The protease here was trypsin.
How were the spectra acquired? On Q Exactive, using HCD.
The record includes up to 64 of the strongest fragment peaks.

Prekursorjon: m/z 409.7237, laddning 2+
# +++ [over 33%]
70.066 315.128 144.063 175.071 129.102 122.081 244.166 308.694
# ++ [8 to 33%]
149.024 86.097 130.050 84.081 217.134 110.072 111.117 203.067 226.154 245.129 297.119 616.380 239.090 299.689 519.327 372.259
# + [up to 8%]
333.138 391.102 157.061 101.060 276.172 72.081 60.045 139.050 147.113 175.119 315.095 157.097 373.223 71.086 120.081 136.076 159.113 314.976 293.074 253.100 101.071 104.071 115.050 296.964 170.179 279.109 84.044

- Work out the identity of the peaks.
  147.11	y1
244.17	y2
372.26	y3
519.33	y4
616.38	y5
308.69	y5 2+
203.07	b2
129.10	y1-H2O
226.15	y2-H2O
175.07	a2
373.22	internal PFK
60.05	imm S
70.07	imm P
84.08	imm K-NH3
120.08	imm F

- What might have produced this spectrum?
  DSPFKPK
Conf.: confident, 99%

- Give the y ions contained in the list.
  y1, y2, y3, y4 and y5.

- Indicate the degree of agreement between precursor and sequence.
  Against the calculated m/z of 409.7240, the error is -0.7 ppm.